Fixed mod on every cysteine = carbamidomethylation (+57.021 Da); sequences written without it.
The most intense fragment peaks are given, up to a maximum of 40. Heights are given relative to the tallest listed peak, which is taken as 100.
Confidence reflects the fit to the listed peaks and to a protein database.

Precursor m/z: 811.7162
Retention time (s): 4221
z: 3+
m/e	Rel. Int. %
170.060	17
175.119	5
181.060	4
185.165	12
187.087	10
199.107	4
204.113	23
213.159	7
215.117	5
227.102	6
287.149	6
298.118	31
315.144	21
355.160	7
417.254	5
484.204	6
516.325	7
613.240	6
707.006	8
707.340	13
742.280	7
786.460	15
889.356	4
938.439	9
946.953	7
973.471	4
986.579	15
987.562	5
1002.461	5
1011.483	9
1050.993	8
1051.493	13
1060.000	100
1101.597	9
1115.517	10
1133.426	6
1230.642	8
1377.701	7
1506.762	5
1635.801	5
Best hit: WQPEQEEEFEDSLGNVVNRK (0.99)
Modifications: none | Formula: C105H157N29O38 | Theoretical neutral mass: 2432.1244 Da | Mass error: +1.0 ppm | Share of listed intensity explained: 75% | Bonds covered: 12 of 19 | Organism: Nasonia vitripennis | Neutral mass: 2432.127 Da
Assigned peaks:
199.107,internal-PE-CO
227.102,internal-PE
287.149,a2
298.118,b2-NH3
315.144,b2
355.160,internal-QPE
417.254,y3
484.204,internal-PEQE
516.325,y4
707.006,y18+++
707.340,y18+++ isotope
786.460,y7
938.439,y16-NH3++
946.953,y16++
986.579,y9
1002.461,y17-H2O++
1011.483,y17++
1050.993,y18-H2O++
1051.493,y18-NH3++
1060.000,y18++
1101.597,y10
1115.517,y19-NH3++
1230.642,y11
1377.701,y12
1506.762,y13
1635.801,y14

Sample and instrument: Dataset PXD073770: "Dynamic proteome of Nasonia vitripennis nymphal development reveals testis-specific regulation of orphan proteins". organism=Nasonia vitripennis. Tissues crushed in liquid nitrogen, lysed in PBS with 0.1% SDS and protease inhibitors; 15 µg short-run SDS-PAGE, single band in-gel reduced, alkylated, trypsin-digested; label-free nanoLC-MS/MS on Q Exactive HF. The digesting enzyme was trypsin. The spectra were recorded on Q Exactive HF.